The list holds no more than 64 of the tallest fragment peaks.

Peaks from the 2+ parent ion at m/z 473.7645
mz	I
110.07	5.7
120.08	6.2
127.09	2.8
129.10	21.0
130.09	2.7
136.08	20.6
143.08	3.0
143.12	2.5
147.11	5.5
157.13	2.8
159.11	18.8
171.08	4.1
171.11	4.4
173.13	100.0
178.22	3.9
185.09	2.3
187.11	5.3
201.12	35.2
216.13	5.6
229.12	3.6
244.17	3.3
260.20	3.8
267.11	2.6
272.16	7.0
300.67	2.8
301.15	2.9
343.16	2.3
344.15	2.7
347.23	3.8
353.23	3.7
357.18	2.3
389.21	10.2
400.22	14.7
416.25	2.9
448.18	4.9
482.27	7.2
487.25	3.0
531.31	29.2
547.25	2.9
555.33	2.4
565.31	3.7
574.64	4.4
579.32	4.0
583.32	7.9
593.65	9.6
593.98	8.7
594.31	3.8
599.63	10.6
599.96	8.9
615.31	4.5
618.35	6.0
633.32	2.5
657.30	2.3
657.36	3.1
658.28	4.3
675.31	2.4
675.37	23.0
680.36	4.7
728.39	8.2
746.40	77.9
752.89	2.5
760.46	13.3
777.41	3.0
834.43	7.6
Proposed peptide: SLAGSPSSKL
Estimated confidence: firm
Other possibilities: none
PTMs: none | Formula: C40H71N11O15 | Calculated mass: 945.5131 Da | Precursor mass error: +1.4 ppm | Explained intensity: 55% | Cleavages seen: 6 of 9 | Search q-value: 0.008 | Species: Homo sapiens | Neutral mass: 945.514 Da | Order not shown by the fragments: S1-L2, P6-S7, K9-L10
Identified fragments: {"y2": 260.20, "y3": 347.23, "y5": 531.31, "y6": 618.35, "y7": 675.37, "y8": 746.40, "b2": 201.12, "b3": 272.16, "y4-18": 416.25, "y6-18^2+": 300.67, "y7-18": 657.36, "y8-18": 728.39, "a2": 173.13, "a3": 244.17, "internal-SP": 185.09, "internal-SK": 216.13, "internal-PSSK": 400.22}
Another precursor seems to contribute: RPVETYQVHEY [z=3] - b3 353.23, y3 448.18, b4 482.27, y4 547.25, b5 583.32, y5 675.31

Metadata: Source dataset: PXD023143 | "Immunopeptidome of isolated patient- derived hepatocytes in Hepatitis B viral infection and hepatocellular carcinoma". The analysed material came from Homo sapiens. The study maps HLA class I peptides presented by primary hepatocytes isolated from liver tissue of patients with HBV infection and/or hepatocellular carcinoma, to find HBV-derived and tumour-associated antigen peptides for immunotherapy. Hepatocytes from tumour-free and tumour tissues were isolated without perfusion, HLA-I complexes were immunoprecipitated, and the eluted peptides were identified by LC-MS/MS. Keep in mind that nobody digested this sample with a protease before measuring it. Fragment spectra were generated by HCD and measured on Orbitrap Fusion Lumos.